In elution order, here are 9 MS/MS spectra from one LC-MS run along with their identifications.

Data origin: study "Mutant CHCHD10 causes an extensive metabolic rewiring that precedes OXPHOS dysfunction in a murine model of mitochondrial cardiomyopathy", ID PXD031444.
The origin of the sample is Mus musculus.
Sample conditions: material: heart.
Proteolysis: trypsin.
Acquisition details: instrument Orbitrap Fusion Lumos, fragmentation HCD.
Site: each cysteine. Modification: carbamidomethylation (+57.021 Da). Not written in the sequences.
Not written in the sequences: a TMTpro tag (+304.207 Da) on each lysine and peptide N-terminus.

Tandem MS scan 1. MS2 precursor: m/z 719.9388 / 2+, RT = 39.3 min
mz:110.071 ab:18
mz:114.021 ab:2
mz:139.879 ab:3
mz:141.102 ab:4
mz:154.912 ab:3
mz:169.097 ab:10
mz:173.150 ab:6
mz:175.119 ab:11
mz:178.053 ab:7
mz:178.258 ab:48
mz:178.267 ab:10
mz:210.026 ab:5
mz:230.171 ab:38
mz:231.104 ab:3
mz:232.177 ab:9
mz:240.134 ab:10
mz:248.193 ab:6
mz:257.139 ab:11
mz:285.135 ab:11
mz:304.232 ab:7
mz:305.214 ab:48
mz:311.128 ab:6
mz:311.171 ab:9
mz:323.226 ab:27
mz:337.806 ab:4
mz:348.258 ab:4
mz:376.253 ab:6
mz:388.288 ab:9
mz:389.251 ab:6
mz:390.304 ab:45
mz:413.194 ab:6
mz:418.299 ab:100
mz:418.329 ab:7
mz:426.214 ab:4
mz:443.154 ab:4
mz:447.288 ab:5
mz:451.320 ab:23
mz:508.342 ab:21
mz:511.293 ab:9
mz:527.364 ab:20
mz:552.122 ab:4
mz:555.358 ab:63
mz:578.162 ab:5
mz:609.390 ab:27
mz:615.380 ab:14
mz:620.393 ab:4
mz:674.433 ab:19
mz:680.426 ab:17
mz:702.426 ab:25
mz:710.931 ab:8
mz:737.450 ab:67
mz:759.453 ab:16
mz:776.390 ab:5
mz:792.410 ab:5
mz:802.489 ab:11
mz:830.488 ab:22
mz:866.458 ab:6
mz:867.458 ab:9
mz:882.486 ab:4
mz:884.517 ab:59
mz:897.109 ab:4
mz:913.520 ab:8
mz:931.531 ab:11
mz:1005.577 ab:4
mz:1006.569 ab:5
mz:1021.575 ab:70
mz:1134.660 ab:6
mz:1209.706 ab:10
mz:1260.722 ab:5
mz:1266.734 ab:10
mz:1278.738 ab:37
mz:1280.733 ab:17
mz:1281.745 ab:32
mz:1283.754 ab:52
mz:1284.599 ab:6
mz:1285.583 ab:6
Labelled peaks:
y1 +K: 451.320
y2 +G: 508.342
y3 +T: 609.390
y4 +A: 680.426
y5 +G: 737.450
y6 +F: 884.517
y7 +H: 1021.575
y7^2: 511.293
b1 +I: 418.299
b2 +H: 555.358
b3 +F: 702.426
b4 +G: 759.453
b5 +A: 830.488
b6 +T: 931.531
b6-H2O: 913.520
a1: 390.304
a2: 527.364
a3: 674.433
a5: 802.489
precursor-H2O^2: 710.931
int(HF-CO): 257.139
int(HF): 285.135
int(HFGA): 413.194
immonium H: 110.071
cleaved tag: 305.214
Sequence: IHFGATGK (confidence 0.99)
Modified residues: only the fixed ones | Theoretical neutral mass: 1437.8589 Da | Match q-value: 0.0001 | Observed mass: 1437.863 Da

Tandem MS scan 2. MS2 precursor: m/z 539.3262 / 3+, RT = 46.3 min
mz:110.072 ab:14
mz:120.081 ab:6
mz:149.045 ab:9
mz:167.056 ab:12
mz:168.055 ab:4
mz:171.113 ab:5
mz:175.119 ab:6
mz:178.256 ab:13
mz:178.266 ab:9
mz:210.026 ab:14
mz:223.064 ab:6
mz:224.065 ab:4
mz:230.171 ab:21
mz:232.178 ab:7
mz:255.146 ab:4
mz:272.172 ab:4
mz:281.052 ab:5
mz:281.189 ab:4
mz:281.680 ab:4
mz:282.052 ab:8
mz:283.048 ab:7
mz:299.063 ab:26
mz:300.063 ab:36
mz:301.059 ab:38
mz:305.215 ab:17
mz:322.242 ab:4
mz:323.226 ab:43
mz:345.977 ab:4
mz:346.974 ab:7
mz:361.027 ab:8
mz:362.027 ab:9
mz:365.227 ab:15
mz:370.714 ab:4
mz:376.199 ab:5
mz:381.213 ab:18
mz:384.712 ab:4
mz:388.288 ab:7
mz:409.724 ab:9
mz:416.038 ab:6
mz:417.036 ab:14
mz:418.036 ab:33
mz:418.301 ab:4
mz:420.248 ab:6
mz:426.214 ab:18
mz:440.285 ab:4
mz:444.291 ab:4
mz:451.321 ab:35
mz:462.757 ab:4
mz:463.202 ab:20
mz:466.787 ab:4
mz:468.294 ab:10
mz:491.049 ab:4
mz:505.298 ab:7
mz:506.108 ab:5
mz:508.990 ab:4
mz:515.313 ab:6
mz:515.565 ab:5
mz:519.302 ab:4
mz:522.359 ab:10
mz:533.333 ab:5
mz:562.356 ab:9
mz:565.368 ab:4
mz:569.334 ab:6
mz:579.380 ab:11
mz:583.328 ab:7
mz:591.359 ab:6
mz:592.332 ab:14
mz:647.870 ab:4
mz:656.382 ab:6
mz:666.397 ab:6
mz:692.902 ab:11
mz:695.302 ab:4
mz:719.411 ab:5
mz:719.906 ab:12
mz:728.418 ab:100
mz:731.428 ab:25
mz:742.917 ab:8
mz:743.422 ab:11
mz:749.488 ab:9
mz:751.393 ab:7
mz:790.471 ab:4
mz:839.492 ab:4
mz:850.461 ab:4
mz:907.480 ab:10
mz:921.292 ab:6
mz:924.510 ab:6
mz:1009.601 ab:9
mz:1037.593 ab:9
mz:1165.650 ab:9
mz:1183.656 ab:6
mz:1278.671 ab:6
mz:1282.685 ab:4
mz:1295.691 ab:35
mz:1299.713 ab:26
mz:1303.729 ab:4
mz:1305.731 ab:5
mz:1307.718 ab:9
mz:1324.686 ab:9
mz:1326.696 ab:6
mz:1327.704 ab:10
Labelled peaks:
y1 +K: 451.321
y2 +Q: 579.380
y4 +GL: 749.488
b3^2 +RFC: 384.712
b5 +VG: 924.510
b5^2: 462.757
b6 +L: 1037.593
b6^2: 519.302
b7 +Q: 1165.650
b7^2: 583.328
y2-NH3: 562.356
y2-NH3^2: 281.680
b2-NH3: 591.359
b3-NH3: 751.393
b3-NH3^2: 376.199
b4-NH3: 850.461
b5-NH3: 907.480
a6: 1009.601
immonium F: 120.081
cleaved tag: 305.215
Sequence: RFCVGLQK (confidence 0.90)
Modified residues: only the fixed ones | Theoretical neutral mass: 1614.9525 Da | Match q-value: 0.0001 | Observed mass: 1614.957 Da

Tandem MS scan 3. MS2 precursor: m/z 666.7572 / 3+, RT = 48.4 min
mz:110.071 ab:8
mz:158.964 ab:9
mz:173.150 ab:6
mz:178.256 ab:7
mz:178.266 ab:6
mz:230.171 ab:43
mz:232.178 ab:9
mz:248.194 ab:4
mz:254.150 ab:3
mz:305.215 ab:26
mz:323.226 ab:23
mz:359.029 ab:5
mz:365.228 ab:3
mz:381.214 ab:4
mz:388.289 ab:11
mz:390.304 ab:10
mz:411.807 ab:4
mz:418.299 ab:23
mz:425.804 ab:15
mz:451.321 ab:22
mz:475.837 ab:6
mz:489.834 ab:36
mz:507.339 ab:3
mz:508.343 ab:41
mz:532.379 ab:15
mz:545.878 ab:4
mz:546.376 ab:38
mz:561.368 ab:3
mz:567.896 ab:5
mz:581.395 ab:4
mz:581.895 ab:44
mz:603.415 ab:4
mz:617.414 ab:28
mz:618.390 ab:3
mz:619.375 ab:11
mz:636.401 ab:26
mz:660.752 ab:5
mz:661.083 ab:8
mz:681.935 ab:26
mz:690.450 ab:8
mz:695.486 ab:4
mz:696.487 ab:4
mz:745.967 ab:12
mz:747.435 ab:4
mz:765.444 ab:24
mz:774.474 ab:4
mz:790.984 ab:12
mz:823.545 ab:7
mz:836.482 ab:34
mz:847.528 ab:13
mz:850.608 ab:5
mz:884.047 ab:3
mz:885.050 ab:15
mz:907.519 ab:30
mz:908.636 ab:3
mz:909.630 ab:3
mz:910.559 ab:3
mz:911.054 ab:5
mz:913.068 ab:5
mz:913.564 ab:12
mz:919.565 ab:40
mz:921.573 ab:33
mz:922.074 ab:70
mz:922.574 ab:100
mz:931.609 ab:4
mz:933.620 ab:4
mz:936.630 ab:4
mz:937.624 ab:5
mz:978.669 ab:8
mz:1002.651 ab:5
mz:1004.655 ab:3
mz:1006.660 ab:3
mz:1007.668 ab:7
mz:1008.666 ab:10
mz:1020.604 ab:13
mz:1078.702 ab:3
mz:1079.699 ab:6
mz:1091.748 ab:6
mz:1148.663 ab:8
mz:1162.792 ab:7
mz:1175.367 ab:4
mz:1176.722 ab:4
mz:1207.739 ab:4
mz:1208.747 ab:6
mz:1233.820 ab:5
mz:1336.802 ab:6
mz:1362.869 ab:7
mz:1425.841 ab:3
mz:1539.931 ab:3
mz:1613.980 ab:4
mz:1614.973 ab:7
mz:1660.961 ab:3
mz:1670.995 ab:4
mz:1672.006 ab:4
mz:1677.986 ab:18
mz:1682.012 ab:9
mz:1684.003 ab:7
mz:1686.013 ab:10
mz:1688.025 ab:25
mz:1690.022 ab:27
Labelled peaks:
y1 +K: 451.321
y2 +G: 508.343
y3 +Q: 636.401
y4 +E: 765.444
y5 +A: 836.482
y6 +A: 907.519
y7 +L: 1020.604
y8 +Q: 1148.663
y9^2 +K: 790.984
b1 +L: 418.299
b2 +K: 850.608
b2^2: 425.804
b3 +Q: 978.669
b3^2: 489.834
b4 +L: 1091.748
b4^2: 546.376
b5 +A: 1162.792
b5^2: 581.895
b6 +A: 1233.820
b6^2: 617.414
b7 +E: 1362.869
b7^2: 681.935
b8^2 +Q: 745.967
b9^2 +G: 774.474
y3-H2O: 618.390
y3-NH3: 619.375
y4-H2O: 747.435
a1: 390.304
precursor-H2O^3: 660.752
precursor-NH3^3: 661.083
int(KQ): 561.368
cleaved tag: 305.215
Sequence: LKQLAAEQGK (confidence 0.99)
Modified residues: only the fixed ones | Theoretical neutral mass: 1997.2455 Da | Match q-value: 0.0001 | Observed mass: 1997.250 Da

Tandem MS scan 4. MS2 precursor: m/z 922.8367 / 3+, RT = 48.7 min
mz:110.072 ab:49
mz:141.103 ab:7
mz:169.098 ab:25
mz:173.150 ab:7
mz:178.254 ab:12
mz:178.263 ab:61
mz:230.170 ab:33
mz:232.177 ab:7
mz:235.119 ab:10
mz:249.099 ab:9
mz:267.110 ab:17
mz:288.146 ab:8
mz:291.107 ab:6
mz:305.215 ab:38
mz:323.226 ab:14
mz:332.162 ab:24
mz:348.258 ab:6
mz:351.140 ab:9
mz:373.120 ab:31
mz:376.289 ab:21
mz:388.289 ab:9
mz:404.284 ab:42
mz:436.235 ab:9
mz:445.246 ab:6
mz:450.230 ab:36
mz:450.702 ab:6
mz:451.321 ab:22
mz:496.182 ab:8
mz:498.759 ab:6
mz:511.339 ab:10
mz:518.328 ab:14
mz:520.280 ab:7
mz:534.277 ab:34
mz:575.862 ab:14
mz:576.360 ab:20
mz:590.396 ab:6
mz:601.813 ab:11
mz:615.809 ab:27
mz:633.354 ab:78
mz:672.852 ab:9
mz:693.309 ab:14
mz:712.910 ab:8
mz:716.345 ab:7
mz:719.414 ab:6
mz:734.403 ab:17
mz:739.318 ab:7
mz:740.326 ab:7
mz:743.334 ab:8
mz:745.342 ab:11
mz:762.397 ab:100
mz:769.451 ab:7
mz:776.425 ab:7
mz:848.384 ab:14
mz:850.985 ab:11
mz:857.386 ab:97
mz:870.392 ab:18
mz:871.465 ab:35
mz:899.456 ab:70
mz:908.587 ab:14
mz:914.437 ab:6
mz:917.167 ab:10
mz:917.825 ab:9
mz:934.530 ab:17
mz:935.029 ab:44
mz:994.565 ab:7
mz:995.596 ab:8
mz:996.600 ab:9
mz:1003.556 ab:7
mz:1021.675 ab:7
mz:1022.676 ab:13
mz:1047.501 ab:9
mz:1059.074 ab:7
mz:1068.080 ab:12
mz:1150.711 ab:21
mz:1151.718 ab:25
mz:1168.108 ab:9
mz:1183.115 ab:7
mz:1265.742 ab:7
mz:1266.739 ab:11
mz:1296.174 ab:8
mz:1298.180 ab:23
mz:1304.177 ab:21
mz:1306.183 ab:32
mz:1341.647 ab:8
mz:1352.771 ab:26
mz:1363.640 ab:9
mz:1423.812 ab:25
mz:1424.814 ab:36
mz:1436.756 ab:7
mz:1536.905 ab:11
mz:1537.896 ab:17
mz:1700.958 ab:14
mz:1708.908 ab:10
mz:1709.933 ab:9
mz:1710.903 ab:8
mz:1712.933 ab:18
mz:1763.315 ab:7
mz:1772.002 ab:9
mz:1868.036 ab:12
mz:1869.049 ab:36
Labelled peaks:
y1 +K: 451.321
y5: 908.587
y6 +I: 1021.675
y6^2: 511.339
y7 +E: 1150.711
y7^2: 575.862
y8 +D: 1265.742
y9 +S: 1352.771
y10 +A: 1423.812
y11 +L: 1536.905
y14 +PAY: 1868.036
y14^2: 934.530
b1 +V: 404.284
b2 +N: 518.328
b3 +D: 633.354
b4 +E: 762.397
b5 +H: 899.456
b5^2: 450.230
b6^2 +P: 498.759
b7^2 +A: 534.277
b8^2 +Y: 615.809
y2-NH3: 590.396
y16-NH3^2: 1059.074
a1: 376.289
a4: 734.403
a5: 871.465
precursor-NH3^3: 917.167
int(PAY): 332.162
int(PAYL): 445.246
int(NDEH): 496.182
immonium H: 110.072
cleaved tag: 305.215
y7^2+i: 576.360
y7+i: 1151.718
y8+i: 1266.739
y10+i: 1424.814
y11+i: 1537.896
Sequence: VNDEHPAYLASDEITTVRK (confidence 0.99)
Modified residues: only the fixed ones | Theoretical neutral mass: 2765.4845 Da | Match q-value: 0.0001 | Observed mass: 2765.488 Da

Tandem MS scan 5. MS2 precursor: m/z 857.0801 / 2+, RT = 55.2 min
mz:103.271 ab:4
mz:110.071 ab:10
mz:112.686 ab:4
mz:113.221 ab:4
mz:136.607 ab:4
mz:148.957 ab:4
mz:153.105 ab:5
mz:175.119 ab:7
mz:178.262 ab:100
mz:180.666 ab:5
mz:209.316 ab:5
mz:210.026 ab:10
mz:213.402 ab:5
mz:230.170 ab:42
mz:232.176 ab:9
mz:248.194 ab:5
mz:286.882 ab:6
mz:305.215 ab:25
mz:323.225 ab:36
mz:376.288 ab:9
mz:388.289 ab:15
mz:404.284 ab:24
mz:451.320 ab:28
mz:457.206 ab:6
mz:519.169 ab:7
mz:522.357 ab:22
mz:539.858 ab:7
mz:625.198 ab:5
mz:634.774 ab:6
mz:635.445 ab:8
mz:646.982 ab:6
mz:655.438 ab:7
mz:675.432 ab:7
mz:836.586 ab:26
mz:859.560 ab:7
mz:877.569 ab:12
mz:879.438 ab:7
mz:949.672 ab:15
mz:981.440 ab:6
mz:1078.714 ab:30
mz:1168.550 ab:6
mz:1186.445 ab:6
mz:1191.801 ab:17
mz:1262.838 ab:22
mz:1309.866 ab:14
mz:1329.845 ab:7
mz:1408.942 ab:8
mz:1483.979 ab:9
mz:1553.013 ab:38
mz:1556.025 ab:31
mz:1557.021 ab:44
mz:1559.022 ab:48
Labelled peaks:
y1 +K: 451.320
y2 +A: 522.357
y3 +L: 635.445
y5 +LE: 877.569
y6 +K: 1309.866
y6^2: 655.438
b1 +V: 404.284
b2 +K: 836.586
b3 +L: 949.672
b4 +E: 1078.714
b4^2: 539.858
b5 +L: 1191.801
b6 +A: 1262.838
y5-H2O: 859.560
a1: 376.288
cleaved tag: 305.215
Sequence: VKLELAK (confidence 0.99)
Modified residues: only the fixed ones | Theoretical neutral mass: 1712.1382 Da | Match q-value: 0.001 | Observed mass: 1712.146 Da

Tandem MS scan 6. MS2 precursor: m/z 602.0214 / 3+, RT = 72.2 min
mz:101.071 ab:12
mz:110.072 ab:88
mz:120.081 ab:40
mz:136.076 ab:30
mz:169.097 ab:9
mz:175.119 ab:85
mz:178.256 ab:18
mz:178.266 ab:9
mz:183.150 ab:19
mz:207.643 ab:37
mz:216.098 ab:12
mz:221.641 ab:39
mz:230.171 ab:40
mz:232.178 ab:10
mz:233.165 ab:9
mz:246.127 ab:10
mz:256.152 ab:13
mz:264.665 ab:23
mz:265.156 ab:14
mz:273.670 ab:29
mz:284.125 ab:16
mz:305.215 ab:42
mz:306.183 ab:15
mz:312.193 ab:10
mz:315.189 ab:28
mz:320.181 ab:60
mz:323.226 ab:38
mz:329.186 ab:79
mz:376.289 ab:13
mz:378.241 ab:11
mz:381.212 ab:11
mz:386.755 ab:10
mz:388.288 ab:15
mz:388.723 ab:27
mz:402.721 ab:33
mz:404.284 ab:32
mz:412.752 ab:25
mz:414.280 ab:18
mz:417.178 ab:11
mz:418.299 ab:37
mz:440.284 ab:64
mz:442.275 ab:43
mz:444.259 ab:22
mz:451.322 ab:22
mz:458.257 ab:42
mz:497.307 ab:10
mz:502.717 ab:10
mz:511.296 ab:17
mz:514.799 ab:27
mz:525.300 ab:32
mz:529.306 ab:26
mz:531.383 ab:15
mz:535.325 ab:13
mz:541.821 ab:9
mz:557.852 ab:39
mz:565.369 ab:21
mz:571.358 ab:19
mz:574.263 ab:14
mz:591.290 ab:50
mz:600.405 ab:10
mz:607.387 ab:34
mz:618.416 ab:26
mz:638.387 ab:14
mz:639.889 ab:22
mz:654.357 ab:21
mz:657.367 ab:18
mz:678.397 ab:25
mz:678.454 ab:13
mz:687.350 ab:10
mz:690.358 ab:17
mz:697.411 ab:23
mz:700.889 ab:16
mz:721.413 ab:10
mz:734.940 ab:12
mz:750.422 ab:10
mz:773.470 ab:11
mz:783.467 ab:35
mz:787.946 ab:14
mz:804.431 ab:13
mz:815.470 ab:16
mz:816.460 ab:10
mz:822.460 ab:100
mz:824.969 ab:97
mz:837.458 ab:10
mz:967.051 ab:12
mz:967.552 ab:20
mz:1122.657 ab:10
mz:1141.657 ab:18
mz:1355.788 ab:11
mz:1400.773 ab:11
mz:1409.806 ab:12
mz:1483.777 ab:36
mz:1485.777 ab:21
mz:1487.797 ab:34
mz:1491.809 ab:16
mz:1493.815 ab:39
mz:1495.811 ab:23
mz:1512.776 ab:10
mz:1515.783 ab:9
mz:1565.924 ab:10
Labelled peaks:
y1 +R: 175.119
y5: 591.290
y6 +V: 690.358
y7 +K: 1122.657
y9 +MF: 1400.773
y9^2: 700.889
b1 +V: 404.284
b2 +M: 535.325
b4^2 +FK: 557.852
b5^2 +V: 607.387
b9^2: 815.470
y5-NH3: 574.263
a1: 376.289
immonium F: 120.081
cleaved tag: 305.215
Sequence: VMFKVPGFDR (confidence 0.99)
Modified residues: only the fixed ones | Theoretical neutral mass: 1803.0362 Da | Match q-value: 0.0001 | Observed mass: 1803.042 Da

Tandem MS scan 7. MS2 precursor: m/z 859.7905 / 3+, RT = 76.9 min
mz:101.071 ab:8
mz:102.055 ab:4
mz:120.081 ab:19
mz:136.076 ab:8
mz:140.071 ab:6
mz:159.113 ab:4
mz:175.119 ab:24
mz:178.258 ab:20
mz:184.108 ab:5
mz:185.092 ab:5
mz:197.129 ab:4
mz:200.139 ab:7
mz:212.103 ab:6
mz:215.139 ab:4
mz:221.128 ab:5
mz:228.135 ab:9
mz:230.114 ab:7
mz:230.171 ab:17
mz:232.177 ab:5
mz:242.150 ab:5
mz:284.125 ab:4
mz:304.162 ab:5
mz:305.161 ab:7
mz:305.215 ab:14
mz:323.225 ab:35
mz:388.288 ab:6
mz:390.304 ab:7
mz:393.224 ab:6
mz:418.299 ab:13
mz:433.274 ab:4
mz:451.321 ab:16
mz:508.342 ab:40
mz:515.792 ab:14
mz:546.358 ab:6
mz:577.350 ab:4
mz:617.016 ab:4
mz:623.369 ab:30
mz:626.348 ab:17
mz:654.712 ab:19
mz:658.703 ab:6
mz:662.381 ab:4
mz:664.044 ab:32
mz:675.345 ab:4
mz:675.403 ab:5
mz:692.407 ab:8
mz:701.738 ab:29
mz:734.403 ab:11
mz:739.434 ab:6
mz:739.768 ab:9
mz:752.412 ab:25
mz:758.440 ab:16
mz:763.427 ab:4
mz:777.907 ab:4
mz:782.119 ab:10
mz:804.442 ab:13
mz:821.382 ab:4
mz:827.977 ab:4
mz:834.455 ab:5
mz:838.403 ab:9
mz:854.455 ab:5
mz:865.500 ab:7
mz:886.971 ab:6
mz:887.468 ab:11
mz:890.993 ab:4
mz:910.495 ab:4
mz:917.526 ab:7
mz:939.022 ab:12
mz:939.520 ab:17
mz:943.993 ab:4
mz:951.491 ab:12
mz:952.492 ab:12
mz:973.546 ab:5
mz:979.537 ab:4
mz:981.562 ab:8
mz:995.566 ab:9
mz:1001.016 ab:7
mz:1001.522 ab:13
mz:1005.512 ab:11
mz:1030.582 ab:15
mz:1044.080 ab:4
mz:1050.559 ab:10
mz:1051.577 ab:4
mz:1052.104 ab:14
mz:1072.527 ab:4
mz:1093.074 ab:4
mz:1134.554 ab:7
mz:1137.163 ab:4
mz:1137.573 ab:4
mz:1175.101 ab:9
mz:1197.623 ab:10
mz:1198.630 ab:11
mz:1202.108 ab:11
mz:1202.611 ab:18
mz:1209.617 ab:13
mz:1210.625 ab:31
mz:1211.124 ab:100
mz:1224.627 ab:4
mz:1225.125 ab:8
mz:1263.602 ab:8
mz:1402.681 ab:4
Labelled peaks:
y1 +R: 175.119
y3 +AF: 393.224
y5 +LA: 577.350
y9: 1005.512
y10 +E: 1134.554
y11 +E: 1263.602
y15^2: 887.468
b1 +L: 418.299
b2 +Q: 546.358
b3 +E: 675.403
b4 +E: 804.442
b5 +I: 917.526
b12^2: 886.971
b13^2 +N: 943.993
b14^2 +N: 1001.016
b16^2 +LA: 1093.074
y2-NH3: 305.161
y12-NH3: 1402.681
a1: 390.304
immonium Q: 101.071
immonium E: 102.055
immonium F: 120.081
cleaved tag: 305.215
b14^2+i: 1001.522
Sequence: LQEEIQLREEAENNLAAFR (confidence 0.99)
Modified residues: only the fixed ones | Theoretical neutral mass: 2576.3519 Da | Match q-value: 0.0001 | Observed mass: 2576.350 Da

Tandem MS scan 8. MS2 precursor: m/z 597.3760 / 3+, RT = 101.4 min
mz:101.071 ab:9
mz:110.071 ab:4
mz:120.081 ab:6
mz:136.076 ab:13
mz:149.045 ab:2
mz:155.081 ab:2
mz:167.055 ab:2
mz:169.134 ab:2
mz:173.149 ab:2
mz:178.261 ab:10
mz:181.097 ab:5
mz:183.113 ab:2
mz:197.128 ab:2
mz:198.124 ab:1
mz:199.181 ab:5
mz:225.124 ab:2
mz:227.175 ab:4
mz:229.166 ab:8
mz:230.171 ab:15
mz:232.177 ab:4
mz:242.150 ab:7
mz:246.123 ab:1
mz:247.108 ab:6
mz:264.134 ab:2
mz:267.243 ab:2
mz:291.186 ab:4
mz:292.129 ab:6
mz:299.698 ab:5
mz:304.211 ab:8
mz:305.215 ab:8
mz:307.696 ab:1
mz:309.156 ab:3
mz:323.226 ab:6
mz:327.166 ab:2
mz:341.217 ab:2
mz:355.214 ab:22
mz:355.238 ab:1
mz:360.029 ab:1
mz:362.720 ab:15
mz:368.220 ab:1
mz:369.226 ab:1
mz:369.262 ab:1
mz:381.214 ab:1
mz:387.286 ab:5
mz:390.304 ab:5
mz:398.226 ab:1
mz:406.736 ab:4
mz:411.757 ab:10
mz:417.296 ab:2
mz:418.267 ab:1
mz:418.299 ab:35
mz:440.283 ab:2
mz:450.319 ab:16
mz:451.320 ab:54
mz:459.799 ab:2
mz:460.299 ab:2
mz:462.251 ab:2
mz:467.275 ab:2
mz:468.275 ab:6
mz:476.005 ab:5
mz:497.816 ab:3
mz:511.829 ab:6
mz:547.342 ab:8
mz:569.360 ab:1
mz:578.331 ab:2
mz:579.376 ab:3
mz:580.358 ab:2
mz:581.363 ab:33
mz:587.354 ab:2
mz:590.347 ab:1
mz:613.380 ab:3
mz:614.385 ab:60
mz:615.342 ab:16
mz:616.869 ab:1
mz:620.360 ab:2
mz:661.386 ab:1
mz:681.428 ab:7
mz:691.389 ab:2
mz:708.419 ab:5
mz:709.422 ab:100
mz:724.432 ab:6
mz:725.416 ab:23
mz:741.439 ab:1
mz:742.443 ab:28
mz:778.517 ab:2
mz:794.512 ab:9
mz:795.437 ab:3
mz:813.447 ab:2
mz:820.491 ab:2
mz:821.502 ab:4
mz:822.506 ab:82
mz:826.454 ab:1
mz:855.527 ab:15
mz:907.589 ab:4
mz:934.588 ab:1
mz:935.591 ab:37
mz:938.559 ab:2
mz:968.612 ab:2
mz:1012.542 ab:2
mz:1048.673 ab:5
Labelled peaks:
y1 +K: 451.320
y2 +Y: 614.385
y2^2: 307.696
y3 +Q: 742.443
y4 +I: 855.527
y5 +L: 968.612
b1 +L: 418.299
b2 +Y: 581.363
b3 +Q: 709.422
b4 +L: 822.506
b5 +L: 935.591
b6 +I: 1048.673
y3-H2O: 724.432
y3-NH3: 725.416
a1: 390.304
a3: 681.428
a4: 794.512
a5: 907.589
int(LL-CO): 199.181
int(LL): 227.175
int(QL): 242.150
int(YQ-CO): 264.134
int(YQ): 292.129
immonium Q: 101.071
immonium Y: 136.076
cleaved tag: 305.215
Sequence: LYQLLIQYK (confidence 0.99)
Modified residues: only the fixed ones | Theoretical neutral mass: 1789.0999 Da | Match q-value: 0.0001 | Observed mass: 1789.106 Da

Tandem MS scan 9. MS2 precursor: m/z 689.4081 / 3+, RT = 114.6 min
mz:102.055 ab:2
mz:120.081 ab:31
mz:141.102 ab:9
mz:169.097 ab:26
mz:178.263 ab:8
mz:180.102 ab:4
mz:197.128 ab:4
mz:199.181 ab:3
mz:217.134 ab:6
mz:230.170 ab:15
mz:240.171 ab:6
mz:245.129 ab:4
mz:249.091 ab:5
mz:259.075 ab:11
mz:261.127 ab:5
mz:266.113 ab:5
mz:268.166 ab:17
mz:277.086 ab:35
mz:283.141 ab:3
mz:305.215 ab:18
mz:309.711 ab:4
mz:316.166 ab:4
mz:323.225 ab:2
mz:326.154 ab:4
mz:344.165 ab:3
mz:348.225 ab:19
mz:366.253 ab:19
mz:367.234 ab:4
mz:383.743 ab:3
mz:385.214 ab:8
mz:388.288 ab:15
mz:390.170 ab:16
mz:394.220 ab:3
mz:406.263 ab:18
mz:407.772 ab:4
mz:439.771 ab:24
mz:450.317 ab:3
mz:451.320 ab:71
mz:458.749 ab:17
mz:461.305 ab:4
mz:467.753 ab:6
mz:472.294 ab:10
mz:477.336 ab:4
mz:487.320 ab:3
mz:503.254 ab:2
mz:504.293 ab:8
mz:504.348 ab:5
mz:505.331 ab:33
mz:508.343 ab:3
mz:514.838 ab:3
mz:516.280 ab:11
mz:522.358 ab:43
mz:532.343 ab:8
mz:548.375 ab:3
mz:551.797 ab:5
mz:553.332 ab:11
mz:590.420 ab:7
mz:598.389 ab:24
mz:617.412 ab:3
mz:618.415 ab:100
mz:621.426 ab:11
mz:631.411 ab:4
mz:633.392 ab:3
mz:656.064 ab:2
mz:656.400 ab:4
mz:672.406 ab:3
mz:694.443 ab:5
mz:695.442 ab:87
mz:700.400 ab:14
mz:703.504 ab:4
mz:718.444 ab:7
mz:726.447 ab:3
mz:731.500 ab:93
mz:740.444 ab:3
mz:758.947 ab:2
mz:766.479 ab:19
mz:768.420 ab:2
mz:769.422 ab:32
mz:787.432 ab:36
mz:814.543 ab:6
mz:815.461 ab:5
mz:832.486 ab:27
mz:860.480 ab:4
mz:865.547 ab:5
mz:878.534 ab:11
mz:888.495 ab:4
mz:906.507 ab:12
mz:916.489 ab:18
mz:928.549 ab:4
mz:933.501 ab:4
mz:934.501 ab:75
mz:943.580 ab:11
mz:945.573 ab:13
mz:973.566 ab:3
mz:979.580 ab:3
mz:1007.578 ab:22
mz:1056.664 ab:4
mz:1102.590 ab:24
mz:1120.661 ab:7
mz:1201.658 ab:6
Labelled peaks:
y1 +K: 451.320
y2 +F: 598.389
y3 +P: 695.442
y3^2: 348.225
y4 +A: 766.479
y4^2: 383.743
y5 +V: 865.547
b1 +T: 406.263
b2 +F: 553.332
b3 +F: 700.400
b4 +S: 787.432
b5 +F: 934.501
b7 +PA: 1102.590
b8 +V: 1201.658
b4-H2O: 769.422
b5-H2O: 916.489
a3: 672.406
a5: 906.507
int(PAV): 268.166
int(FPA): 316.166
int(PAVV): 367.234
immonium F: 120.081
cleaved tag: 305.215
Sequence: TFFSFPAVVAPFK (confidence 0.99)
Modified residues: only the fixed ones | Theoretical neutral mass: 2065.1898 Da | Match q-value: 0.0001 | Observed mass: 2065.202 Da